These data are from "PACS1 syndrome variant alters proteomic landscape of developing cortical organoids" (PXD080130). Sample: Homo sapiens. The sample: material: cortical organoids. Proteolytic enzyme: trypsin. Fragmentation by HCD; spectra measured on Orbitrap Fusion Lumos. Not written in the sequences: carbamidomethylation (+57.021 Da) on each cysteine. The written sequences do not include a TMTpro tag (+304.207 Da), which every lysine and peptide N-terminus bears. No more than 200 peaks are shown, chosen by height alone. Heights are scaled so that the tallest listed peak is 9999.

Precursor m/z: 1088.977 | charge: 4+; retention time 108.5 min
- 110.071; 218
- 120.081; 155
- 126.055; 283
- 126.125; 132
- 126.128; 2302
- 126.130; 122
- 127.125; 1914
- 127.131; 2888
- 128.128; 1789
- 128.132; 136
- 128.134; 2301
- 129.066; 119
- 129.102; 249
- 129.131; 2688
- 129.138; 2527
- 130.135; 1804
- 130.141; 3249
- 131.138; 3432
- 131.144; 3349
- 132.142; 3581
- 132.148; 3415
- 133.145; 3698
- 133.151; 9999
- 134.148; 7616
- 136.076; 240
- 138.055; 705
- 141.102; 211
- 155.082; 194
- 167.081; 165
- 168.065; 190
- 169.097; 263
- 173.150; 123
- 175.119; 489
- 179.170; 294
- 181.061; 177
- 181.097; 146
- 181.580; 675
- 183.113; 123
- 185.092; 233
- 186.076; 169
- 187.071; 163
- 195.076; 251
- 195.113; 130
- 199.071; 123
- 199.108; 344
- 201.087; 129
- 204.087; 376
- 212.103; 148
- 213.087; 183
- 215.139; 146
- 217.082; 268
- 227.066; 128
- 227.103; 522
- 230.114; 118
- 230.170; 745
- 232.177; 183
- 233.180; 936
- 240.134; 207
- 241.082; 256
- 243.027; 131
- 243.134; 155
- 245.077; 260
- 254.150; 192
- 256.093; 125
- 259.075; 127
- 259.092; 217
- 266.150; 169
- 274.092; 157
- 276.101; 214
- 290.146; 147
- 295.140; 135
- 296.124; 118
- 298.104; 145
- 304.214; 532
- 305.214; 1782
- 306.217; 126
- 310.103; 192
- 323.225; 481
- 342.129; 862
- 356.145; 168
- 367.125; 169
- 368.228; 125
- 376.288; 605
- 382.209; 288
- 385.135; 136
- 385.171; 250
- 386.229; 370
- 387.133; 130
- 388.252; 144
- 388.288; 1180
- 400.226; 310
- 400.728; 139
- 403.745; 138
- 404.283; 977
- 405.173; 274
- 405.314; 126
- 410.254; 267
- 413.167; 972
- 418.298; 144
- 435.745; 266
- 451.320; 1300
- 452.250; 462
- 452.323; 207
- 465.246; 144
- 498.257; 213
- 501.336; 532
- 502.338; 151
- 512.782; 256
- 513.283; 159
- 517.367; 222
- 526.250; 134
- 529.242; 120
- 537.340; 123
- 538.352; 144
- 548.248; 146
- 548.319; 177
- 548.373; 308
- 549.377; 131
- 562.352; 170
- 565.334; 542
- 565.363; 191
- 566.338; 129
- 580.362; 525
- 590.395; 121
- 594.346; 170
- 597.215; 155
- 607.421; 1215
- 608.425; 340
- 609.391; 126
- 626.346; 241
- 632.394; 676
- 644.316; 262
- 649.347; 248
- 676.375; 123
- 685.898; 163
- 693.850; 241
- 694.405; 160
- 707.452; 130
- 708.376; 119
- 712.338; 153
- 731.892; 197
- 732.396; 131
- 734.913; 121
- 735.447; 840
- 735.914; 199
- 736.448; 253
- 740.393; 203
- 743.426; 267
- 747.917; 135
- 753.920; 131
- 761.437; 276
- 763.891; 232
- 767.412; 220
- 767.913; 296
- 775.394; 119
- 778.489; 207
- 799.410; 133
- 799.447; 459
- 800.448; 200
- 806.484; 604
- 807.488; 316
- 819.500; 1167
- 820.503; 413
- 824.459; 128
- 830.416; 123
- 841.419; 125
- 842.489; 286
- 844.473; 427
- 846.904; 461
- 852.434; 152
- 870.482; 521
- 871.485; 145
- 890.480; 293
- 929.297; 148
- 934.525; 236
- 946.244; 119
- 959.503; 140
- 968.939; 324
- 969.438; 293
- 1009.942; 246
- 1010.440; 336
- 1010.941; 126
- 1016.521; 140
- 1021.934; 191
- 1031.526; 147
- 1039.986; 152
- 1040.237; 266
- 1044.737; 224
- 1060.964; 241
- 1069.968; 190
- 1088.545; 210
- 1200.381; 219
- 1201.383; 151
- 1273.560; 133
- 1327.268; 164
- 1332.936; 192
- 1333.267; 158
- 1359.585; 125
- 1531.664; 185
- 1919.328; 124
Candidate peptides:
1. VLDEEGS[Phospho]EREFDEDS[Phospho]DEKEEEEDTYEK [probable, 85%]
Molecular formula: C158[13C]21H275N35[15N]6O79P2
From protein: 17S U2 SnRNP complex component HTATSF1 (HTATSF1, O43719)
Location: 610-636
Protein's organism: Homo sapiens
Order not shown by the fragments: G6-E22
Labelled peaks: immonium F = 120.081 | tag reporter = 126.125 | tag reporter = 126.128 | tag reporter = 126.130 | tag reporter = 127.125 | tag reporter = 127.131 | tag reporter = 128.128 | tag reporter = 128.132 | tag reporter = 128.134 | tag reporter = 129.131 | tag reporter = 129.138 | tag reporter = 130.135 | tag reporter = 130.141 | tag reporter = 131.138 | tag reporter = 131.144 | tag reporter = 132.142 | tag reporter = 132.148 | tag reporter = 133.145 | tag reporter = 133.151 | tag reporter = 134.148 | immonium Y = 136.076 | intact tag = 305.214 | intact tag isotope = 306.217 | a1 = 376.288 | b1 = 404.283 | y1 = 451.320 | y1 isotope = 452.323 | b2 = 517.367 | y2-H2O = 562.352 | y2 = 580.362 | b3 = 632.394 | y3 = 743.426 | b4 = 761.437 | y4 = 844.473 | b12-H3PO4++ = 846.904 | b5 = 890.480 | y5 = 959.503 | b14-H3PO4++ = 968.939 | b14-H3PO4++ isotope = 969.438 | b7-H3PO4 = 1016.521